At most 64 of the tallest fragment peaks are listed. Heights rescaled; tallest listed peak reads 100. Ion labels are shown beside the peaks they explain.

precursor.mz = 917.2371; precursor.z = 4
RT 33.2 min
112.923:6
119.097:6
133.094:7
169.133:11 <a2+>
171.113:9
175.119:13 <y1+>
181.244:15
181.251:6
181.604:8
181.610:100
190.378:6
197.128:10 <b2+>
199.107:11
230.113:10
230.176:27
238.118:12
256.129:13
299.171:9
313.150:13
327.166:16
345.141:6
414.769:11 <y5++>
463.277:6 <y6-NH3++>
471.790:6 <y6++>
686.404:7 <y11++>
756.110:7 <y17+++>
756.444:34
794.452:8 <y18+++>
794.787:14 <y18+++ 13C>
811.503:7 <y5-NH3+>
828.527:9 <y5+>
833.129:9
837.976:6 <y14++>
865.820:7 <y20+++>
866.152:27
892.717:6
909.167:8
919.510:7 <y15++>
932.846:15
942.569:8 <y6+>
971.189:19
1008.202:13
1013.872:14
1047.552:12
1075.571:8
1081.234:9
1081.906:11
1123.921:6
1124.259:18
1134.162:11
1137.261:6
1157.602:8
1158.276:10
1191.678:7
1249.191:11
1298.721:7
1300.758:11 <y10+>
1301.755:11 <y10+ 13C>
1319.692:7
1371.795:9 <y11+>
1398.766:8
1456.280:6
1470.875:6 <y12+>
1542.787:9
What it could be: {"VPTGATTQDAEVDDAK(tmt)YGFVASGTLNPQK(tmt)AR": "probable, 90%"}
Mods: a TMT 6/10/11-plex tag on K16 and a TMT 6/10/11-plex tag on K29
Backbone bonds with an ion: 12 of 30
Measured neutral mass: 3664.919 Da
Order not fixed by the main ion series: V1-P2, T3-E11, V12-D13, A15-K16, G18-F19, S22-L25, P27-A30

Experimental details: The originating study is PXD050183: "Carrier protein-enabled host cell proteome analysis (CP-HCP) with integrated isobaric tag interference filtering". Sample origin: Escherichia coli. Recorded for this sample: strain: DH5-alpha; material: cell lysate digest; medium: LB broth. Protease used: trypsin. MS/MS on Orbitrap Fusion, fragmentation by HCD.